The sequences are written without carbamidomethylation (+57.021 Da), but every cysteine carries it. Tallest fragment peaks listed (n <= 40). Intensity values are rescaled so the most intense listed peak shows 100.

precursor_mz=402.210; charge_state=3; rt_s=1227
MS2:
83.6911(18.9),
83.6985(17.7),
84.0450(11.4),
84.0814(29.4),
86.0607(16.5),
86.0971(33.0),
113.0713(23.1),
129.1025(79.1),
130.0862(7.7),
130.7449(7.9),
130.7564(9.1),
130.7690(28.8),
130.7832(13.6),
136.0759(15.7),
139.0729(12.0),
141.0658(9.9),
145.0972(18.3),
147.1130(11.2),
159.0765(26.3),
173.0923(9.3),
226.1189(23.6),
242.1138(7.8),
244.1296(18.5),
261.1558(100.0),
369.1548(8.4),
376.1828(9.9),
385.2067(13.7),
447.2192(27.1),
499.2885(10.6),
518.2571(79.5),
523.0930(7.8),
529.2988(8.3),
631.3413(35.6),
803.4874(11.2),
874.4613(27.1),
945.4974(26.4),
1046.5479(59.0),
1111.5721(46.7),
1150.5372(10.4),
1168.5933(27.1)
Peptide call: GTTADKIAADNK (99%)
PTMs: none | Monoisotopic mass: 1203.6095 Da | Share of listed intensity explained: 64% | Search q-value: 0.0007 | Protein match: Immunoglobulin G-binding protein A (spa, P38507)
Peaks accounted for: 84.08 = imm. K-NH3, 86.10 = imm. L/I, 129.10 = y1-H2O, 130.09 = y1-NH3, 141.07 = b2-H2O, 145.10 = internal TA-CO, 147.11 = y1, 159.08 = b2, 173.09 = internal TA, 242.11 = b3-H2O, 244.13 = y2-NH3, 261.16 = y2, 376.18 = y3, 447.22 = y4, 518.26 = y5, 631.34 = y6, 874.46 = y8, 945.50 = y9, 1046.55 = y10

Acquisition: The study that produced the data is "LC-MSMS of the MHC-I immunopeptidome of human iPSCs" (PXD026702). The sample analysed here came from Homo sapiens. Protease: none. The spectra were recorded on Q Exactive HF.